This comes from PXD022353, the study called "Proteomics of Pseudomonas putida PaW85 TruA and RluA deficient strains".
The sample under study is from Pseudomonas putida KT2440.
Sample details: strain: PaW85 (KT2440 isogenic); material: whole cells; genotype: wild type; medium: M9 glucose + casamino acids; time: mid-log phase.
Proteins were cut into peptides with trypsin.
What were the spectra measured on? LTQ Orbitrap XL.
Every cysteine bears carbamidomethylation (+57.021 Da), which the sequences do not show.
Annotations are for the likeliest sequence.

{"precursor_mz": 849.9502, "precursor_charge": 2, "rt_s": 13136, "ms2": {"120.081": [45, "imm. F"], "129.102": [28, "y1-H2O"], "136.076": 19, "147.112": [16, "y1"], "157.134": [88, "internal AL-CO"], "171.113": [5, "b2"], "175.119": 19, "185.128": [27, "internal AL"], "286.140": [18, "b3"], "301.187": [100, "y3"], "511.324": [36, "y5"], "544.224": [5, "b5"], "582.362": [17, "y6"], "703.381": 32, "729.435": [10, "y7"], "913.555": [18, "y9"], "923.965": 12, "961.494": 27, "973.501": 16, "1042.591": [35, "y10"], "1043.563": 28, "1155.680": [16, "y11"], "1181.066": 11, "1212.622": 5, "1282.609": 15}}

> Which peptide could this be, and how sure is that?
1. LGDEEIEALFAPLPGK (confidence 99%)

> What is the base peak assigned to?
The m/z 301.187 peak is y3, meaning the last 3 residues (PGK), charge 1+.

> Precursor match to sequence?
The deviation from the calculated m/z of 849.9511 is -1.0 ppm.

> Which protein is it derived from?
Helicase SNF2/RAD54 family (PP_2146, Q88KZ3), residues 1087 to 1102.

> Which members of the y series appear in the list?
y1, y3, y5, y6, y7, y9, y10 and y11.